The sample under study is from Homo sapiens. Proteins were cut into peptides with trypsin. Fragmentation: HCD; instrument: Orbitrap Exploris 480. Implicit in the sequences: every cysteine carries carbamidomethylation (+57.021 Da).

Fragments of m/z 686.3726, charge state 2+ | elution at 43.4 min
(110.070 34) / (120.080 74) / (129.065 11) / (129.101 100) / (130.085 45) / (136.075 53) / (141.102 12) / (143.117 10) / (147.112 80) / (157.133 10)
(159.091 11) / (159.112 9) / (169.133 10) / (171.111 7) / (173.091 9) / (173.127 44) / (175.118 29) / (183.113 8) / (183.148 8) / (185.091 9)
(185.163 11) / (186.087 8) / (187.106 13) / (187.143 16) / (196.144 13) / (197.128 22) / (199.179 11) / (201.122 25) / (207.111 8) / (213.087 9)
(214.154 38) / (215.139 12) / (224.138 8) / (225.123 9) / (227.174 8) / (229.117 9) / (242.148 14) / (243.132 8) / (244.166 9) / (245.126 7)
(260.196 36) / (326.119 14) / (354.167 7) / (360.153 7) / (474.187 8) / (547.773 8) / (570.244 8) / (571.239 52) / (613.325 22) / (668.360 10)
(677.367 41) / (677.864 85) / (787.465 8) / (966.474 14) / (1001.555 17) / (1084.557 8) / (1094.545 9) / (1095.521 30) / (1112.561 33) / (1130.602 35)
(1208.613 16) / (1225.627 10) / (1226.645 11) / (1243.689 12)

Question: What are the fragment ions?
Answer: {"147.112": "y1+", "260.196": "y2+", "787.465": "y6+", "1001.555": "y8+", "1130.602": "y9+", "1243.689": "y10+", "242.148": "b2+", "1112.561": "b9+", "1225.627": "b10+", "613.325": "b10++", "129.101": "y1-H2O+", "130.085": "y1-NH3+", "1226.645": "y10-NH3+", "224.138": "b2-H2O+", "225.123": "b2-NH3+", "354.167": "b3-NH3+", "966.474": "b8-NH3+", "1094.545": "b9-H2O+", "1095.521": "b9-NH3+", "547.773": "b9-H2O++", "1208.613": "b10-NH3+", "214.154": "a2+", "1084.557": "a9+", "677.367": "p-H2O++", "677.864": "p-NH3++", "201.122": "internal EV-CO", "215.139": "internal LE-CO", "229.117": "internal EV", "243.132": "internal LE"}

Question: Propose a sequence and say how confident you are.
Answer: QLEVDRLEELK [99%]